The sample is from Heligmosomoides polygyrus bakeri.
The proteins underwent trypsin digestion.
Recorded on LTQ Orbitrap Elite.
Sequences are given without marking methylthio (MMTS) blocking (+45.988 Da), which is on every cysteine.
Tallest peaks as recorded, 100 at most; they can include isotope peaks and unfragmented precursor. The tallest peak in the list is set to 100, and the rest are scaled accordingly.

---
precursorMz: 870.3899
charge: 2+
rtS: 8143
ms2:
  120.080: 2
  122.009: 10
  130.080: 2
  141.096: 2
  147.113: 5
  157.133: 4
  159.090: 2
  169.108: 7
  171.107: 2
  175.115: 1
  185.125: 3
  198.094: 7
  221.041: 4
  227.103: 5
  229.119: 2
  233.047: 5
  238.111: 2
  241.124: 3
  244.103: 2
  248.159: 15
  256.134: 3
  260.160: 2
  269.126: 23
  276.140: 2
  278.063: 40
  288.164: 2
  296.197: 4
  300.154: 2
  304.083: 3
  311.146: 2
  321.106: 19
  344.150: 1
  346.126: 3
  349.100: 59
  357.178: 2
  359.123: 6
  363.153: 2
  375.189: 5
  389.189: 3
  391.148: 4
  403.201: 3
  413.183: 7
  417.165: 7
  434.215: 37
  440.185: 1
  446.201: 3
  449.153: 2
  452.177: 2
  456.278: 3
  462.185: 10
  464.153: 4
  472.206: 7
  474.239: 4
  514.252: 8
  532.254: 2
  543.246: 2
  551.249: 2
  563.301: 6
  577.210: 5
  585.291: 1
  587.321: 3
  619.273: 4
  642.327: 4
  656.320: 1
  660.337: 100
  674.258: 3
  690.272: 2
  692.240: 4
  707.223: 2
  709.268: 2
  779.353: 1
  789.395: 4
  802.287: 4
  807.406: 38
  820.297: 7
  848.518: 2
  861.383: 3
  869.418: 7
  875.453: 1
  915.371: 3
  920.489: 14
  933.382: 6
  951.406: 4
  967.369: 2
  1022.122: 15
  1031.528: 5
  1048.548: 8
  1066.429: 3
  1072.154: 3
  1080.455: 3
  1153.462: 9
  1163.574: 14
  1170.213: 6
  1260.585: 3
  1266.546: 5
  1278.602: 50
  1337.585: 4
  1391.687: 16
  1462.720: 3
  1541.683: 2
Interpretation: AGCAIDDQLFPEWTK
Probability correct: 99%
Other candidates: n/a
Modified residues: only the fixed ones; Elemental formula: C77H114N18O24S2; Theoretical neutral mass: 1738.7695 Da; Explained intensity: 64%; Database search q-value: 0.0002
Fragment assignments: 120.080 = immonium F; 147.113 = y1; 159.090 = immonium W; 221.041 = int CA; 227.103 = int PE; 229.119 = int ID; 248.159 = y2; 278.063 = b3; 300.154 = int AID; 321.106 = a4; 349.100 = b4; 357.178 = int DQL; 359.123 = int DDQ; 391.148 = int GCAI; 413.183 = int PEW; 449.153 = int CAID; 462.185 = b5; 472.206 = int IDDQ; 577.210 = b6; 642.327 = y5-H2O; 660.337 = y5; 692.240 = b7; 789.395 = y6-H2O; 802.287 = b8-H2O; 807.406 = y6; 820.297 = b8; 861.383 = precursor-H2O 2+; 915.371 = b9-H2O; 920.489 = y7; 933.382 = b9; 1031.528 = y8-NH3; 1048.548 = y8; 1080.455 = b10; 1163.574 = y9; 1260.585 = y10-H2O; 1278.602 = y10; 1391.687 = y11; 1462.720 = y12